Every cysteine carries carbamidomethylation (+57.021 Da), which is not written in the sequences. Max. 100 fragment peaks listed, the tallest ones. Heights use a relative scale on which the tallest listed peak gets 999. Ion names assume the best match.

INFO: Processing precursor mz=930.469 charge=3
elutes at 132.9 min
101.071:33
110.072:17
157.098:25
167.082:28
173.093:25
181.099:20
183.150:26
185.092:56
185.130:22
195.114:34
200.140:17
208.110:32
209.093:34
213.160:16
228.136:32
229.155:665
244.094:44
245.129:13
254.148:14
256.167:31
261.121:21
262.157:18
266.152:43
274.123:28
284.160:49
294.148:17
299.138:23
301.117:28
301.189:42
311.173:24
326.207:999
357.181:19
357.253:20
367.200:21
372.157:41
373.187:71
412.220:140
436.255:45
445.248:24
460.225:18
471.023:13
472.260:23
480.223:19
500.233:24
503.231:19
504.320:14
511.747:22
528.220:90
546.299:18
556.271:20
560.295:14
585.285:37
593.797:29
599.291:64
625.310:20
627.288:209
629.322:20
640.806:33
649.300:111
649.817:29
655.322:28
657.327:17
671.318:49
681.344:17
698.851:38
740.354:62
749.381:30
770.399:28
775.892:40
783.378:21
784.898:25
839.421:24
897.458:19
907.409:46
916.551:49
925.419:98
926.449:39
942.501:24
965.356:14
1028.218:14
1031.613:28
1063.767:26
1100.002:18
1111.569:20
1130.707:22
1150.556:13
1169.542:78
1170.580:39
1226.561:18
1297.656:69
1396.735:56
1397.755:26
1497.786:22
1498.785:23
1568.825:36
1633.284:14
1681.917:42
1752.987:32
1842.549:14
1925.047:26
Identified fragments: y3 at 326.207, y2 at 229.155, b6 at 627.288, int QPSV at 412.220, b12(2+) at 649.300, b9 at 925.419, b5 at 528.220, b11 at 1169.542, int PFQ at 373.187, a6 at 599.291, b14-H2O(2+) at 740.354, int SP at 185.092, int PSV at 284.160, int PNSPFQ at 671.318, b9-H2O at 907.409, y4-H2O at 436.255, int DQ at 244.094, int PSV-H2O at 266.152, int AGDQ at 372.157, b15-H2O(2+) at 775.892, b13(2+) at 698.851, b11(2+) at 585.285, int PP at 195.114, imm. Q at 101.071, b12-NH3(2+) at 640.806, int QV at 228.136, int ALA at 256.167, b14(2+) at 749.381, int SP-H2O at 167.082, int GDQ at 301.117, b15(2+) at 784.898, int TA at 173.093, int SP-CO at 157.098, int VPN at 311.173, a5 at 500.233, int PNS at 299.138, int PFQV at 472.260, b10(2+) at 511.747, int AL at 185.130, b10-NH3(2+) at 503.231, int LAGD at 357.181, int SPFQ at 460.225, int QV-CO at 200.140, imm. H at 110.072, int PF at 245.129
Top hit: FGGEHVPNSPFQVTALAGDQPSVQPPL (confidence 90%)
Modifications: none; Elemental formula: C126H189N33O39; Calculated monoisotopic mass: 2788.3820 Da; Share of listed intensity explained: 73%; Bonds covered: 11 of 26; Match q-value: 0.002; Taxon: Homo sapiens; Observed mass: 2788.385 Da

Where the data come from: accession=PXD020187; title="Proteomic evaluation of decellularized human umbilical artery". Taxon: Homo sapiens. Recorded for this sample: material: umbilical artery; treatment: decellularized (CHAPS then SDS detergent). Cleavage enzyme: trypsin. Precursors were fragmented using HCD; instrument: LTQ.